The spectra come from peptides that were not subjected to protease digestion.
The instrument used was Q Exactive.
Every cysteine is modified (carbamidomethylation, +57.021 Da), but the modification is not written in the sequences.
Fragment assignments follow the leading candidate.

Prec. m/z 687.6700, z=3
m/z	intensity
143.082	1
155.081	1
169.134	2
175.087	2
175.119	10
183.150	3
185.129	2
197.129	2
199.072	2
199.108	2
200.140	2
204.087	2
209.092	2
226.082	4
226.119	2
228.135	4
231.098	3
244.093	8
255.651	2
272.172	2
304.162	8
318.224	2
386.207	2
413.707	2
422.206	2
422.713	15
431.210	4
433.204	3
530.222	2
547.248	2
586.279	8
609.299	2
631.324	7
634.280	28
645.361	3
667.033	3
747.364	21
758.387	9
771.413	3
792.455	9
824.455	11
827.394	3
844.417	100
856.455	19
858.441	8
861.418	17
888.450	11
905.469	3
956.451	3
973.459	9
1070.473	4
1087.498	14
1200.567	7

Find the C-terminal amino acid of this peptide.
Residue: arginine (R).

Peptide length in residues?
Residues: 18.

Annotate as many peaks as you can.
143.082 -> b2 | 175.119 -> y1 | 200.140 -> internal LN-CO | 226.082 -> internal NE-H2O | 226.119 -> b3-CH4SO | 228.135 -> internal LN | 231.098 -> internal TE | 244.093 -> internal NE | 304.162 -> y2 | 413.707 -> y7-H2O++ | 422.206 -> b8-H2O++ | 422.713 -> y7++ | 431.210 -> b8++ | 433.204 -> y3 | 530.222 -> y4-NH3 | 547.248 -> y4 | 609.299 -> b11++ | 631.324 -> b6 | 634.280 -> y5 | 747.364 -> y6 | 827.394 -> y7-NH3 | 844.417 -> y7 | 861.418 -> b8 | 973.459 -> y8 | 1070.473 -> y9-NH3 | 1087.498 -> y9

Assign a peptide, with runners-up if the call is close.
AAM(ox)KNVTELNEPLSNEER
Assignment confidence: 0.99

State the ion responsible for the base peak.
m/z 844.417 = y7; the last 7 residues (PLSNEER), charge 1+.